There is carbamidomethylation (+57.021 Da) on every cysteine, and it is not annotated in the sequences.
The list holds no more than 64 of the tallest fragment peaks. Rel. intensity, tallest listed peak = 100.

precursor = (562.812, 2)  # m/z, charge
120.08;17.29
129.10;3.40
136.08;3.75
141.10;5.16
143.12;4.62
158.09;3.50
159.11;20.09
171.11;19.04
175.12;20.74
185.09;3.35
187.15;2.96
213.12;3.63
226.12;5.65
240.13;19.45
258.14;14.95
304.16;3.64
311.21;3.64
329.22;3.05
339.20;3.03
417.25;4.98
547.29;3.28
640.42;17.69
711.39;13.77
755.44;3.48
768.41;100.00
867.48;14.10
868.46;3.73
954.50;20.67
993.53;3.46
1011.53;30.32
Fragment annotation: 120.08 F immonium | 143.12 a2 | 158.09 y1-17 | 171.11 b2 | 175.12 y1 | 240.13 b3-18 | 258.14 b3 | 304.16 y2 | 339.20 b4-18 | 417.25 y3 | 547.29 y4-17 | 711.39 y5 | 768.41 y6 | 867.48 y7 | 954.50 y8 | 993.53 y9-18 | 1011.53 y9
Rank 1: LGSVGFFLER 99%
Mods: none
Molecular formula: C53H81N13O14
Calculated monoisotopic mass: 1123.6026 Da
Backbone bonds with an ion: 8 of 9
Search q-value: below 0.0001
Order taken from the database: none

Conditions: The sample derives from Arabidopsis thaliana. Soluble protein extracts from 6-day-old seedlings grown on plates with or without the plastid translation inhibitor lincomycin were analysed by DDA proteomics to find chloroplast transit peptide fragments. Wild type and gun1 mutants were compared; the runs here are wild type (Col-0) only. Experimental condition: strain: Col-0; genotype: wild type; material: seedlings (cotyledons); treatment: lincomycin; time: 6 days after sowing; extract: soluble protein fraction. Enzyme used for proteolysis: trypsin. MS used: Q Exactive.